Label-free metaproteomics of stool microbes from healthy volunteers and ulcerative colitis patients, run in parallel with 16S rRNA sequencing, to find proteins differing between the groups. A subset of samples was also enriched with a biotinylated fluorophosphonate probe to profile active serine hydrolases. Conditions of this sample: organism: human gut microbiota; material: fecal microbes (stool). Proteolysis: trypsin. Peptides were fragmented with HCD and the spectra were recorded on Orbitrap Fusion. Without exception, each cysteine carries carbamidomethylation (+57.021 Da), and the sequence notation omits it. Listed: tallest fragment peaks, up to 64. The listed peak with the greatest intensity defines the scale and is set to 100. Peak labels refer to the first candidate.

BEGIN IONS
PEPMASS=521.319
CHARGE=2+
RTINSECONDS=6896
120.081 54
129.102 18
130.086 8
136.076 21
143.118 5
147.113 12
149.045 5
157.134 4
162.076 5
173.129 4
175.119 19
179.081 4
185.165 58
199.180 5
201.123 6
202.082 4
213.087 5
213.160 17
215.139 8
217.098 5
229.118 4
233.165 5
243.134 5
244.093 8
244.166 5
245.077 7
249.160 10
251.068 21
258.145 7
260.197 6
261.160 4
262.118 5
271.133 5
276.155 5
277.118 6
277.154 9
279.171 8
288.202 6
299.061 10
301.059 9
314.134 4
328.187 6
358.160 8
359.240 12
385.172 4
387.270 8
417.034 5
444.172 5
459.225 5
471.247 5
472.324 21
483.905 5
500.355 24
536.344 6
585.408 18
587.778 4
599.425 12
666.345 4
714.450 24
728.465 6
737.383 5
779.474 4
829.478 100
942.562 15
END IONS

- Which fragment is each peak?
  y1 +K = 147.113, y2 +L = 260.197, y6 = 714.450, y7 +D = 829.478, y8 +I = 942.562, b2 +VI = 213.160, b3 +D = 328.187, y1-H2O = 129.102, y1-NH3 = 130.086, a2 = 185.165

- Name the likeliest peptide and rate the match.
  VIDNQVILK, 98%

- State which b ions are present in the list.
  b2 and b3.

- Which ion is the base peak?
  The ion y7 gives the peak at m/z 829.478; it corresponds to the last 7 residues (DNQVILK), charge 1+.

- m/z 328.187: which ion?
  At m/z 328.187: b3, corresponding to the first 3 residues (VID), charge 1+.

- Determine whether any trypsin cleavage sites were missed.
  Missed sites: 0.